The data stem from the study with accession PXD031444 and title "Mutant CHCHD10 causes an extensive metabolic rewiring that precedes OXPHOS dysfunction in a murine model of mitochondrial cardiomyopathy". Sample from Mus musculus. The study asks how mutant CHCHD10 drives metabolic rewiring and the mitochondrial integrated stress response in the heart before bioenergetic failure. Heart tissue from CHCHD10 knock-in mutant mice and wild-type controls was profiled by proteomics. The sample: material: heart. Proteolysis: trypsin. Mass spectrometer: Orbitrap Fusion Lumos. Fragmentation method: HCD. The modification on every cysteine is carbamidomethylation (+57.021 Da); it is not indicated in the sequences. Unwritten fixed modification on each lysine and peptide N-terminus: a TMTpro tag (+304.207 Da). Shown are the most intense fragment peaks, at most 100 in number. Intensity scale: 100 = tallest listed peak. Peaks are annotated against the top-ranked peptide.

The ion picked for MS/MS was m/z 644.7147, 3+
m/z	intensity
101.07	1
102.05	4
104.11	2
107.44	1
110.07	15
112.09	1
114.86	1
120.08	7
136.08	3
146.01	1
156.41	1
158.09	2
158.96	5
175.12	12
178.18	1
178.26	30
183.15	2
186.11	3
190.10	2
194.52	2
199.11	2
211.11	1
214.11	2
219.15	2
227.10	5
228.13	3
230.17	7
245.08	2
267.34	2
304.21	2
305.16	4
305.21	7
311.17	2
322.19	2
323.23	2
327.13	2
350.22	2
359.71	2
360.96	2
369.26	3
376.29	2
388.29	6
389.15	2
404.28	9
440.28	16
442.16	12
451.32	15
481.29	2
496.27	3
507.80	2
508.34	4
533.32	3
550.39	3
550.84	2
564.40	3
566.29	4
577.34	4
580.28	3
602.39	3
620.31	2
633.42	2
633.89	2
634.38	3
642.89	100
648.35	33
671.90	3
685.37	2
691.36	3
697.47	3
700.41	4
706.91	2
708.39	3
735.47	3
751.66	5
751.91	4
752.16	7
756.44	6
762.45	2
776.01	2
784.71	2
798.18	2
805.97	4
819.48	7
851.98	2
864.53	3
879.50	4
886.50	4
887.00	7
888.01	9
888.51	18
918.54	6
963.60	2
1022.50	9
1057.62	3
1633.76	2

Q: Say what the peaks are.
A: y(1) +R 175.12; y(2) +F 322.19; y(5) +IVV 633.42; y(6) +E 762.45; y(7) +G 819.48; y(8) +V 918.54; y(11)++ +PIR 642.89; y(12)++ +D 700.41; b(1) +V 404.28; b(2) +E 533.32; b(3) +D 648.35; b(6)++ +PIR 507.80; b(10)++ 706.91; b(11)++ +V 756.44; b(12)++ +V 805.97; y(1)-NH3 158.09; y(2)-NH3 305.16; y(9)-NH3 1057.62; y(11)-H2O++ 633.89; y(11)-NH3++ 634.38; b(8)-NH3++ 577.34; a(1) 376.29; int. ED 245.08; int. IRV 369.26; imm. E 102.05; imm. R-NH3 112.09; imm. F 120.08; cleaved tag 305.21

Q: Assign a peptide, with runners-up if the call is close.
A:
1. VEDPIRVGEIVVFR: secure

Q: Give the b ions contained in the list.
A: b1, b2, b3, b6, b10, b11 and b12.

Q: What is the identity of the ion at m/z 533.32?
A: The peak at m/z 533.32 is the ion b(2), which here means the first 2 residues (VE), charge 1+.